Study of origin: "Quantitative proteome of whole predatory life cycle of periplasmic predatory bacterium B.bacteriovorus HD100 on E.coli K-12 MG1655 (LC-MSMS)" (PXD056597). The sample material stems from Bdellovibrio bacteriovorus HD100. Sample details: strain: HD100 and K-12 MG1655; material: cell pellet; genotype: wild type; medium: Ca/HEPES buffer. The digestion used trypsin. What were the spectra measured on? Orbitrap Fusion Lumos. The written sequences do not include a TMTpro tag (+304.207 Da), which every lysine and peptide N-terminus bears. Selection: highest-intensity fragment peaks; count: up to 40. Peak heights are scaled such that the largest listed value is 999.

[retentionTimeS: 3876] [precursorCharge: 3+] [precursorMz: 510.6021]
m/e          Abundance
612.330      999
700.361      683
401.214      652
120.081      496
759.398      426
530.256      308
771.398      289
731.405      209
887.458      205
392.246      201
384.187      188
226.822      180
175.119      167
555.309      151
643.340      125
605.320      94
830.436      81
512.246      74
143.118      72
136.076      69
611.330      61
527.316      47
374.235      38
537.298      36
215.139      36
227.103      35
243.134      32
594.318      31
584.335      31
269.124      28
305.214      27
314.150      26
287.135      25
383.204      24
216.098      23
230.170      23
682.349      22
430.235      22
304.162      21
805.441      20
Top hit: SYGFAGLEPER
Posterior probability: 99%
Runners-up: none found
Modifications: only the fixed ones | Molecular formula: C63[13C]7H105N15[15N]2O21 | Calculated monoisotopic mass: 1528.7846 Da | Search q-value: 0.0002 | Protein match: Acetyl-CoA acyltransferase (Bd1835, Q6MM13) | Position in protein: 314-324 | Species: Bdellovibrio bacteriovorus | Measured neutral mass: 1528.784 Da
Ion assignments:
120.081 → immonium F
136.076 → immonium Y
175.119 → y1
215.139 → internal LE-CO
227.103 → internal EP
243.134 → internal LE
287.135 → y2-NH3
304.162 → y2
305.214 → tag ion
383.204 → y3-H2O
384.187 → y3-NH3
392.246 → b1
401.214 → y3
512.246 → y4-H2O
527.316 → a2
530.256 → y4
537.298 → b2-H2O
555.309 → b2
584.335 → a3
594.318 → b3-H2O
612.330 → b3
643.340 → y5
682.349 → y6-H2O
700.361 → y6
731.405 → a4
759.398 → b4
771.398 → y7
830.436 → b5
887.458 → b6